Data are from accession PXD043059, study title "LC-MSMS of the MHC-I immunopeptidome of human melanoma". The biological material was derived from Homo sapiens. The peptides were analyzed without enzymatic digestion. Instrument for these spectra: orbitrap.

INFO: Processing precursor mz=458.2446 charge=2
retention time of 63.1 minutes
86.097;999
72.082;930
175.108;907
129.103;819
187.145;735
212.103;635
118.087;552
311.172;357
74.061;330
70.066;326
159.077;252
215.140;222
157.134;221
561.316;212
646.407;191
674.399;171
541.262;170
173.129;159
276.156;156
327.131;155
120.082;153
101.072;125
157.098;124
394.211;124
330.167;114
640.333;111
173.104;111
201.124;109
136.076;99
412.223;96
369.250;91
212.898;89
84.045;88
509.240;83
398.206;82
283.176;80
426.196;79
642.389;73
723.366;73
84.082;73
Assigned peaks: 118.087 y1, 175.108 y2, 276.156 y3, 215.140 b2, 330.167 b3, 541.262 b5, 640.333 b6, 157.098 y2-H2O, 723.366 b7-H2O, 74.061 a1, 187.145 a2, 159.077 internal TG, 173.129 internal VT-CO, 201.124 internal VT, 212.103 internal PN, 311.172 internal PNV, 327.131 internal DPN, 412.223 internal PNVT, 426.196 internal DPNV, 70.066 imm(P), 72.082 imm(V), 86.097 imm(L/I)
Possible peptides:
  TLDPNVTGV (confidence 99%)
Mods: none
Molecular formula: C39H66N10O15
Share of listed intensity explained: 72%
Bond coverage: 6 of 8
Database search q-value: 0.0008
From protein: V-type proton ATPase 116 kDa subunit a 3 (TCIRG1, Q13488)
Species: Homo sapiens
Order not fixed by the main ion series: T1-L2, P4-N5